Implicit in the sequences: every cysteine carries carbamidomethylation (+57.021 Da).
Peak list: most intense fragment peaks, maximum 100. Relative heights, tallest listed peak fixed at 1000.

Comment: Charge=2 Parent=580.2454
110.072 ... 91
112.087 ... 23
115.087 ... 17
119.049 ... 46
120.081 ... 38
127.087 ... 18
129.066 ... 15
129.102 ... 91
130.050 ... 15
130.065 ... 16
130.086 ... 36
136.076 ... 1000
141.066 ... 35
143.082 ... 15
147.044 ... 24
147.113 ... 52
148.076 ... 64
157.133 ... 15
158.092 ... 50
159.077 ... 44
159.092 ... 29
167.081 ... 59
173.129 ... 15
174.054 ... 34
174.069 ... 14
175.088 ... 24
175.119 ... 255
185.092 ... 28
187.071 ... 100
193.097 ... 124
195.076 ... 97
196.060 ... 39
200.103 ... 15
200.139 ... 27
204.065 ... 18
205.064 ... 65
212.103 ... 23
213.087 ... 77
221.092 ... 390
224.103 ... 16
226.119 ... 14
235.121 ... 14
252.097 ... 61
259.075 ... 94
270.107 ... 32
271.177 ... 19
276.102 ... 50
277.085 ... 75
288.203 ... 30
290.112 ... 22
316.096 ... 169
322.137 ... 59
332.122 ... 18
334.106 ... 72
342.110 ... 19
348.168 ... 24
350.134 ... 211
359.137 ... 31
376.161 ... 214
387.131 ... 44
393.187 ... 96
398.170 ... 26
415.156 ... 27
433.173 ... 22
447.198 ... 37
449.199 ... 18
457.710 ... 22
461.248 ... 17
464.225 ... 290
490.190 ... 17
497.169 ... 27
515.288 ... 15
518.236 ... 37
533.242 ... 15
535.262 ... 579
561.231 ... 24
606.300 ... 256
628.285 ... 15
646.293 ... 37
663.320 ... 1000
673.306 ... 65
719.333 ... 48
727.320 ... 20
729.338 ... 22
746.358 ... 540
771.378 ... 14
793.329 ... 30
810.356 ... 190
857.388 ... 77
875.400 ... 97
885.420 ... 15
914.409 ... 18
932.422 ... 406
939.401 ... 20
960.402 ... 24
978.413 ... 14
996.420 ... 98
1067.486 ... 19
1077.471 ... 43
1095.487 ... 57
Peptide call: YGEM[Oxidation]GAAAW[Dioxidation]R (90%)
Molecular formula: C49H70N14O17S; Calculated monoisotopic mass: 1158.4764 Da; Precursor error: -0.1 ppm; Backbone bonds with an ion: 9 of 9; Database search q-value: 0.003; Residues whose order the peaks leave open: none
Fragment assignments:
136.076 imm. Y
663.320 y6
535.262 y4
746.358 y7-CH4SO
932.422 y9-CH4SO
221.092 b2
464.225 y3
606.300 y5
175.119 y1
376.161 y2-NH3
350.134 b3
810.356 y7
316.096 GEM[Oxidation]-H2O internal
193.097 a2
187.071 GE internal
996.420 y9
875.400 y8-CH4SO
393.187 y2
259.075 EM[Oxidation]-H2O internal
277.085 EM[Oxidation] internal
334.106 GEM[Oxidation] internal
205.064 M[Oxidation]G internal
322.137 a3
276.102 M[Oxidation]GA internal
158.092 y1-NH3
159.077 GE-CO internal
646.293 y6-NH3
447.198 y3-NH3
518.236 y4-NH3
793.329 y7-NH3
159.092 imm. W
497.169 b4
561.231 b6-CH4SO
112.087 imm. R-NH3
433.173 b4-CH4SO
290.112 AW[Dioxidation] internal
939.401 y8
332.122 b3-H2O
490.190 b5-CH4SO
115.087 AA-CO internal
129.066 GA internal
200.103 GAA internal
143.082 AA internal
978.413 y9-H2O

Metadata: Species listed for the study: Spodoptera frugiperda and Trichoplusia ni. Recorded for this sample: strain: Sf21; material: cells; extract: tryptic peptides, high pH reversed-phase prefractionated; method: MaxQuant Andromeda peak list, HCD FTMS. The proteins underwent trypsin digestion. The peak lists were processed by MaxQuant, which moves fragments of known charge to their 1+ m/z.